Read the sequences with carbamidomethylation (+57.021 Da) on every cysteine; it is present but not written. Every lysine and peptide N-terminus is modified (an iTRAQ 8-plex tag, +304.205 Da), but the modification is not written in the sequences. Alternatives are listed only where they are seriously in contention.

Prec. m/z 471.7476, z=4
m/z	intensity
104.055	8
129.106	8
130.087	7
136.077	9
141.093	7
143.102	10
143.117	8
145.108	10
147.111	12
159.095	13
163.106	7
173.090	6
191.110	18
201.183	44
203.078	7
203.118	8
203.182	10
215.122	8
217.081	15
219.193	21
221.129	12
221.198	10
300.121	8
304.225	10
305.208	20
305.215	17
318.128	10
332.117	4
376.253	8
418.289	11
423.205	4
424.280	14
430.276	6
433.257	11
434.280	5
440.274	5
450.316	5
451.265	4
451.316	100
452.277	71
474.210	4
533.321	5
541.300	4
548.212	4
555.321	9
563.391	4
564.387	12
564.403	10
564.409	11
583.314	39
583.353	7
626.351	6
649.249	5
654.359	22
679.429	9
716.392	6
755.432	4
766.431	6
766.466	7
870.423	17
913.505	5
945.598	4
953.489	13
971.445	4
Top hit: FMATDTFSDLK, probability 0.99
Mods: only the fixed ones
Stretches of unproven order: T4-D5, T6-F7
What each peak is: 104.055: immonium M; 173.090: internal-AT; 217.081: internal-TD; 300.121: internal-TDT-H2O; 318.128: internal-TDT; 424.280: a1; 451.316: y1; 452.277: b1; 555.321: a2; 564.403: y2; 583.314: b2; 654.359: b3; 679.429: y3; 766.466: y4; 870.423: b5; 953.489: b6-H2O

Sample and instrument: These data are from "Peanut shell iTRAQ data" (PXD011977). Sample from Arachis hypogaea. The sample: run type: fraction series; material: shell; extract: high-pH reversed-phase peptide fraction; itraq channels: mixed treatment conditions. For digestion, trypsin was used. Recorded on TripleTOF 5600.